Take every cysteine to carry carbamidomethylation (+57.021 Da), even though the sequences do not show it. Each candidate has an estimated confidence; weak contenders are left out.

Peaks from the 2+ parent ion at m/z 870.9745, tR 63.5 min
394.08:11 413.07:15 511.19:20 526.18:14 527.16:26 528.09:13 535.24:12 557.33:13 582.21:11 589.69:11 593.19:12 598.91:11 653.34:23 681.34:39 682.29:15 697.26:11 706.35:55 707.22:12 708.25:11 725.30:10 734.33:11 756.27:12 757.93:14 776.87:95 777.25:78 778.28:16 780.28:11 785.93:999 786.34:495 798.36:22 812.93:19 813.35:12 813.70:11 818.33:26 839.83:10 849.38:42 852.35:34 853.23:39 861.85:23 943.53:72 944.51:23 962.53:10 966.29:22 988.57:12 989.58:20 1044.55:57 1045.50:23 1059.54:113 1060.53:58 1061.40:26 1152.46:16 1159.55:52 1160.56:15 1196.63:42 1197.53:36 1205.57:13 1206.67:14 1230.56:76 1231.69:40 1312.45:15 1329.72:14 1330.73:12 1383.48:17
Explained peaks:
* 943.53 = y9
* 1044.55 = y10
* 1159.55 = y11
* 1230.56 = y12
* 785.93 = y16^2+
* 798.36 = b9
* 776.87 = y16-H2O^2+
* 861.85 = precursor-H2O^2+
* 944.51 = y9 M+1
* 1045.50 = y10 M+1
* 1160.56 = y11 M+1
* 1231.69 = y12 M+1
Suggested sequence: VAPGSVADTPLATEITAK (90%)
Backbone bonds with an ion: 5 of 17; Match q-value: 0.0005; Order taken from the database: V1-A2, P3-V6, P10-K18

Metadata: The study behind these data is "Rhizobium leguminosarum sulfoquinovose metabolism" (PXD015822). Organism of origin: Rhizobium cf. leguminosarum. The sample: material: whole cell lysate; treatment: sulfoquinovose. The protein sample was treated with trypsin for digestion. Spectra from LTQ Orbitrap Elite, fragmentation method CID. Fragment tolerance: 0.5 m/z.